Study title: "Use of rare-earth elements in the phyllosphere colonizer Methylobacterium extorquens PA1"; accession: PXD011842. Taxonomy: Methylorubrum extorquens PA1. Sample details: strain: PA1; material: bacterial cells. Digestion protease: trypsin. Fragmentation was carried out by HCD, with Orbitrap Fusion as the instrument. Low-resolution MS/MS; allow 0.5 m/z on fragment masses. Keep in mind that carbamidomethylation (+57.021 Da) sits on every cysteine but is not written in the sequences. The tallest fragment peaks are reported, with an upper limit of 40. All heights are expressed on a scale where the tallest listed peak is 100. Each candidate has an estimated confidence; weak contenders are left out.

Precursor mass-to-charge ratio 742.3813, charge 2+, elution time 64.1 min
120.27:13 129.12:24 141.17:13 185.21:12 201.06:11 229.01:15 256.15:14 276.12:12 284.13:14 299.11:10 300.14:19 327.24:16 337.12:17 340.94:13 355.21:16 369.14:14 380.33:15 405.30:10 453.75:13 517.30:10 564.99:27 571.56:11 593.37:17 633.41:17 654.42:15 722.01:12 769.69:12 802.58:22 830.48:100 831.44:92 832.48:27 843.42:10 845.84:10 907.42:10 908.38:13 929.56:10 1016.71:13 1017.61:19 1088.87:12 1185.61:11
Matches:
  LDAPASVPWAAETR (99%)
Calculated monoisotopic mass: 1482.7467 Da; Precursor mass error: +0.9 ppm; Share of listed intensity explained: 30%; Bonds covered: 7 of 13; Observed mass: 1482.748 Da; Order taken from the database: L1-D2, P4-A5, P8-A11, T13-R14
Peak annotations: 830.48 -> y7, 300.14 -> b3, 654.42 -> b7, 229.01 -> b2, 369.14 -> a4, 1016.71 -> y9, 276.12 -> y2, 201.06 -> a2, 929.56 -> y8, 405.30 -> y3